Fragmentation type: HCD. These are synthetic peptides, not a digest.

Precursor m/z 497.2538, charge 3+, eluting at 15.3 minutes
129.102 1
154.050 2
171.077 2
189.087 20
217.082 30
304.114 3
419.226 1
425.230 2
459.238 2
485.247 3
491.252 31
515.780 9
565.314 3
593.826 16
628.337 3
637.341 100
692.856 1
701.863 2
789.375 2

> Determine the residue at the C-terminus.
Lysine, written K.

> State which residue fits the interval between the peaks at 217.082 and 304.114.
With a residue mass of 87.032, serine (S) matches the gap of 87.032.

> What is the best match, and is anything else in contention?
SESGVLKGQEAQEK (confident, 99%)

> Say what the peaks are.
  129.102 y1-H2O
  189.087 a2
  217.082 b2
  304.114 b3
  425.230 y12³⁺
  459.238 y8²⁺
  491.252 precursor-H2O³⁺
  515.780 y9²⁺
  565.314 y10²⁺
  593.826 y11²⁺
  628.337 y12-H2O²⁺
  637.341 y12²⁺
  692.856 y13-H2O²⁺
  701.863 y13²⁺
  789.375 y7